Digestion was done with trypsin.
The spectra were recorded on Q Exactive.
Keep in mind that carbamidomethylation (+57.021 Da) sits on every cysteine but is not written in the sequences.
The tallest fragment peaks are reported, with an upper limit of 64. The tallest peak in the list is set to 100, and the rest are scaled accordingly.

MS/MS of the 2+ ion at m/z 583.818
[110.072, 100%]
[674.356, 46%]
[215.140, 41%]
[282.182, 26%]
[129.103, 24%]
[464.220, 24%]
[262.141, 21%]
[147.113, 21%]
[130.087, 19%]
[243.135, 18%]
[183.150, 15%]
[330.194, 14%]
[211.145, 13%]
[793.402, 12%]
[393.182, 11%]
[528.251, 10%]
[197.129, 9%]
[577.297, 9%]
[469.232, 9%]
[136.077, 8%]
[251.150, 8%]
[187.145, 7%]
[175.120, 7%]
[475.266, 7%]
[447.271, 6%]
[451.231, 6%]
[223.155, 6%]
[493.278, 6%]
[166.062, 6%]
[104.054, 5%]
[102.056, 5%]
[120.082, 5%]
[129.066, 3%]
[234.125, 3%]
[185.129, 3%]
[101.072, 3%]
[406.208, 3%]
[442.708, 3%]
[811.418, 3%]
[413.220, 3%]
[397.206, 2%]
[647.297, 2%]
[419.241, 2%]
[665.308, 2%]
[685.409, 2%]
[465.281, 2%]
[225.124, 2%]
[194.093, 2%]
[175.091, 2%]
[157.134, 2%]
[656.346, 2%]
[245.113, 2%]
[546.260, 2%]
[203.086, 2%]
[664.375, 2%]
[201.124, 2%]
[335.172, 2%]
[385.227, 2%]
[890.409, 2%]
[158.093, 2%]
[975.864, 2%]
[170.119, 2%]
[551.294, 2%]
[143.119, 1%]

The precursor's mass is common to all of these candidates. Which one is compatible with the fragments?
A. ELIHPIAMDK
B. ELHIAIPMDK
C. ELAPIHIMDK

The answer is ELIHPIAMDK, option A. The b and y ions that match come to 10 for A, 6 for B and 4 for C.

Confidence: 0.99
Annotated peaks:
m/z 102.06: a1
m/z 104.05: Imm-M
m/z 110.07: Imm-H
m/z 129.10: y1-H2O
m/z 130.09: y1-NH3
m/z 147.11: y1
m/z 157.13: int(IA-CO)
m/z 175.09: int(AM-CO)
m/z 183.15: int(PI-CO)
m/z 185.13: int(IA)
m/z 203.09: int(AM)
m/z 211.15: int(PI)
m/z 215.14: a2
m/z 223.16: int(IH-CO)
m/z 225.12: b2-H2O
m/z 243.14: b2
m/z 245.11: y2-NH3
m/z 251.15: int(IH)
m/z 262.14: y2
m/z 282.18: int(PIA)
m/z 393.18: y3
m/z 397.21: y7-H2O++
m/z 406.21: y7++
m/z 413.22: int(PIAM)
m/z 419.24: int(HPIA)
m/z 464.22: y4
m/z 465.28: a4
m/z 475.27: b4-H2O
m/z 493.28: b4
m/z 528.25: int(PIAMD)
m/z 577.30: y5
m/z 656.35: y6-H2O
m/z 674.36: y6
m/z 685.41: b6-H2O
m/z 793.40: y7-H2O
m/z 811.42: y7